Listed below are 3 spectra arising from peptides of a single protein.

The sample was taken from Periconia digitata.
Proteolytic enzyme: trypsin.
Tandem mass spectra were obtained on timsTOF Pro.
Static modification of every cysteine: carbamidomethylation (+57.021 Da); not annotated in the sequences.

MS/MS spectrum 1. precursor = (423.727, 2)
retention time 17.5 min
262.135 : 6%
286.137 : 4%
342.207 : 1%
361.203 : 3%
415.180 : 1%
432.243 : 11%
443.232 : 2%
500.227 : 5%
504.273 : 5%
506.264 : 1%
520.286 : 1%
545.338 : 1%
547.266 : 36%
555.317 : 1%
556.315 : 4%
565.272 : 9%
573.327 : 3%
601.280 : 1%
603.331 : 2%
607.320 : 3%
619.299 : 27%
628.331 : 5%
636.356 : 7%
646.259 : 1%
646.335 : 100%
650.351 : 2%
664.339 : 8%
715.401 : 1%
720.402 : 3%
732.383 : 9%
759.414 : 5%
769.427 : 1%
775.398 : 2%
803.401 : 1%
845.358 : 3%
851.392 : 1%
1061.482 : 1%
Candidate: SLVDAVDK
Estimated confidence: 0.99
Alternative assignments: -
Peak assignments: y6 at 646.335, y5 at 547.266, y4 at 432.243, y2 at 262.135, y6-H2O at 628.331, y7 at 759.414, int. VDA at 286.137, y3 at 361.203

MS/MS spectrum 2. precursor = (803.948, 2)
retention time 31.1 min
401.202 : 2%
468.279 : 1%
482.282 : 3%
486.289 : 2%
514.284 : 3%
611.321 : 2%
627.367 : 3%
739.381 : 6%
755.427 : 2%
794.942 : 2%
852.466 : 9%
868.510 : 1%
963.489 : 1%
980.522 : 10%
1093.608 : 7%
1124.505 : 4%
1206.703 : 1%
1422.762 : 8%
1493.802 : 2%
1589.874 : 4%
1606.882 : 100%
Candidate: LATDLLQLQEHIGR
Estimated confidence: 0.99
Alternative assignments: -
Peak assignments: precursor at 1606.882, y8 at 980.522, y7 at 852.466, y12 at 1422.762, y9 at 1093.608, y6 at 739.381, b5 at 514.284, b6 at 627.367, y4 at 482.282, y5 at 611.321, precursor-H2O 2+ at 794.942, a5 at 486.289, b7 at 755.427, b4 at 401.202, y13 at 1493.802, b8 at 868.510, y8-NH3 at 963.489

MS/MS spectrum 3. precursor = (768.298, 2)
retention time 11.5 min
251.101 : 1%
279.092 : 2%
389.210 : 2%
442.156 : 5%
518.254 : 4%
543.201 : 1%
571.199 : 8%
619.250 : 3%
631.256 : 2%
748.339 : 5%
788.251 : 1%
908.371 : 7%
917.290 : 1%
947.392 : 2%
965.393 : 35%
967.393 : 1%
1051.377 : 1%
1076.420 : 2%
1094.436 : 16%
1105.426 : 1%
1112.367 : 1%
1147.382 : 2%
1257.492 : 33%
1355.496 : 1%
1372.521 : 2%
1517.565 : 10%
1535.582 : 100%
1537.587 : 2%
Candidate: YDYEGCETEGANK
Estimated confidence: 0.99
Alternative assignments: -
Peak assignments: precursor at 1535.582, y9 at 965.393, y11 at 1257.492, y10 at 1094.436, b4 at 571.199, y8 at 908.371, b3 at 442.156, y7 at 748.339, y5 at 518.254, y12 at 1372.521, y4 at 389.210, b9 at 1147.382, y9-H2O at 947.392, b2 at 279.092, y10-H2O at 1076.420, b6 at 788.251, b7 at 917.290, a4 at 543.201, y12-NH3 at 1355.496, a2 at 251.101

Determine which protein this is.
Phosphoglucomutase (PDIGIT_LOCUS13590, A0A9W4XQD5).

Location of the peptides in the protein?
SLVDAVDK (304-311), YDYEGCETEGANK (466-478), LATDLLQLQEHIGR (577-590).

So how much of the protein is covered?
35 of 597 residues (6%).